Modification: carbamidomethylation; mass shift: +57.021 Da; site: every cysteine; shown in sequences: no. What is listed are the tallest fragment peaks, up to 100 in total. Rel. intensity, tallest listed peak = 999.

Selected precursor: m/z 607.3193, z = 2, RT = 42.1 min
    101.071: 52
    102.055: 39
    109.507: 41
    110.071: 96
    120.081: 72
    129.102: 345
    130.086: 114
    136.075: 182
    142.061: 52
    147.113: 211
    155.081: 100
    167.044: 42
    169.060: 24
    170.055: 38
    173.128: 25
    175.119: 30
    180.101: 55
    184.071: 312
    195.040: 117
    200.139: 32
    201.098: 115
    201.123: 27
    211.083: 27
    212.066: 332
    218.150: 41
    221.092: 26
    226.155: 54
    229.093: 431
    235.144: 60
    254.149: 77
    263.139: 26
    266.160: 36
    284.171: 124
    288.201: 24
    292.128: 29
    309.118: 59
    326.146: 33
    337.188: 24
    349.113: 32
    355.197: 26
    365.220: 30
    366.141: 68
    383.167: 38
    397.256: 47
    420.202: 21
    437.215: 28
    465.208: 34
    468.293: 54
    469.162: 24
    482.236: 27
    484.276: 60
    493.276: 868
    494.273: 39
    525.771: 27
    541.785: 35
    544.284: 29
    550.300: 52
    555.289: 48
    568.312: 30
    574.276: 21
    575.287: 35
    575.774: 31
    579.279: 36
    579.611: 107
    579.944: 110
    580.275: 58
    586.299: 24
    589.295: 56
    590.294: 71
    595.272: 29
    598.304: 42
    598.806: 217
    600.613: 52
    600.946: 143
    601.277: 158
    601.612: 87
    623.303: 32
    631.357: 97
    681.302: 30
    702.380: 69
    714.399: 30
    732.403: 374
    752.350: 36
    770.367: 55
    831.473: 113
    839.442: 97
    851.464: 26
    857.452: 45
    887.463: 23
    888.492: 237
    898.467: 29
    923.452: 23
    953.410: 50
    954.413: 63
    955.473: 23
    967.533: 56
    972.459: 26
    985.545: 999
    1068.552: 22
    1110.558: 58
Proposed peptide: NNPGVTYALHK
Conf.: 0.99
Alternatives: none found
Modified residues: none; Formula: C54H84N16O16; Calculated mass: 1212.6251 Da; Precursor mass error: -0.9 ppm; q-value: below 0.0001; Order taken from the database: none
Assignments: 110.071 is Imm-H | 129.102 is y1-H2O | 130.086 is y1-NH3 | 136.075 is Imm-Y | 147.113 is y1 | 155.081 is internal-PG | 173.128 is internal-VT-CO | 201.098 is a2 | 201.123 is internal-VT | 211.083 is b2-H2O | 212.066 is b2-NH3 | 229.093 is b2 | 254.149 is internal-PGV | 266.160 is y2-H2O | 284.171 is y2 | 309.118 is b3-NH3 | 326.146 is b3 | 355.197 is internal-PGVT | 366.141 is b4-NH3 | 383.167 is b4 | 397.256 is y3 | 465.208 is b5-NH3 | 468.293 is y4 | 482.236 is b5 | 484.276 is y9-H2O 2+ | 493.276 is y9 2+ | 541.785 is y10-NH3 2+ | 550.300 is y10 2+ | 589.295 is internal-PGVTYA | 598.806 is prec-NH3 2+ | 631.357 is y5 | 714.399 is y6-H2O | 732.403 is y6 | 831.473 is y7 | 888.492 is y8 | 967.533 is y9-H2O | 985.545 is y9

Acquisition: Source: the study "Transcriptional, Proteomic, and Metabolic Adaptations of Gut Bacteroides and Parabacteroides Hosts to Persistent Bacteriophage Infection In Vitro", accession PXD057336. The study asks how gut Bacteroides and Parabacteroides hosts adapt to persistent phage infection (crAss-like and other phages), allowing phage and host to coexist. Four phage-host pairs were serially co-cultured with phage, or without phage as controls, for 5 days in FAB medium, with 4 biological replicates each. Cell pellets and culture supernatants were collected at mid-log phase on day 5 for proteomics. The sample was digested using trypsin. Recorded with HCD fragmentation (instrument: Orbitrap Exploris 480).